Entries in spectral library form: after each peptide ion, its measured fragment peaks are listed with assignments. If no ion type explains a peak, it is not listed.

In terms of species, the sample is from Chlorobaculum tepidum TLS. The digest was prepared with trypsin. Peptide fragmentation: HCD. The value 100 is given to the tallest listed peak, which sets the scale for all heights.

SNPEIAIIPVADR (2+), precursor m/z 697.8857
<pre>
185.1284	3 (internal IA)
197.1280	5 (internal PV)
199.1076	20 (internal PE-28)
202.0821	13 (b2)
215.1386	4 (internal EI-28)
227.1025	67 (internal PE)
243.1333	3 (internal EI)
282.1084	3 (b3-17)
298.2119	4 (internal IAI)
299.1353	4 (b3)
310.2121	4 (internal IPV)
340.1865	23 (internal PEI)
361.1825	3 (y3)
383.1933	4 (internal PVAD)
400.1827	4 (a4)
411.1509	11 (b4-17)
411.2238	18 (internal PEIA)
428.1776	13 (b4)
523.2506	3 (b5-18)
524.2353	6 (b5-17)
524.3074	10 (internal PEIAI)
540.2770	9 (y5-17)
541.2610	5 (b5)
557.3039	61 (y5)
594.2877	2 (b6-18)
595.2738	4 (b6-17)
597.3460	5 (y11(2+))
612.2983	7 (b6)
637.3904	4 (internal PEIAII)
670.3873	46 (y6)
783.4710	51 (y7)
854.5076	100 (y8)
967.5905	56 (y9)
1096.6313	19 (y10)
1193.6854	18 (y11)
</pre>
Confidence in the match: 99%